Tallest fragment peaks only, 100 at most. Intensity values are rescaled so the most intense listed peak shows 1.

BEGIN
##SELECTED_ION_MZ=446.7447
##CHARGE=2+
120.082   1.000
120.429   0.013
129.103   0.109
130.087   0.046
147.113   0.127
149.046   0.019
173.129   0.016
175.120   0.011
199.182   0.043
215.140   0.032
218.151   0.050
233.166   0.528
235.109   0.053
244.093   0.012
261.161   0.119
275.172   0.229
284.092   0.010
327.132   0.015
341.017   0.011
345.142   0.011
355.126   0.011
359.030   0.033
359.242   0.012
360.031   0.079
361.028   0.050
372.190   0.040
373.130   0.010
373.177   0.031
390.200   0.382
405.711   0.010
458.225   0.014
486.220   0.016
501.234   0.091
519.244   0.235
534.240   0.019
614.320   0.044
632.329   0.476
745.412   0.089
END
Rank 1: FLIEN(+0.98)GAK 99%
Chemical formula: C41H65N9O13
Intensity explained: 88%
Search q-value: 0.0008
Peak identities: 120.082 imm. F; 129.103 y1-H2O; 130.087 y1-NH3; 147.113 y1; 218.151 y2; 233.166 a2; 244.093 internal-N(+0.98)GA; 261.161 b2; 275.172 y3; 372.190 y4-H2O; 373.177 y4-NH3; 390.200 y4; 501.234 y5-H2O; 519.244 y5; 614.320 y6-H2O; 632.329 y6; 745.412 y7

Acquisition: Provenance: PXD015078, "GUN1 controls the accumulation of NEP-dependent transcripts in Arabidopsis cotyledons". Source organism: Arabidopsis thaliana. Experimental condition: strain: Col-0; genotype: wild type; material: seedlings (cotyledons); treatment: none (no lincomycin); time: 6 days after sowing; extract: soluble protein fraction. The peptides come from proteins digested with trypsin. Data were collected on Q Exactive.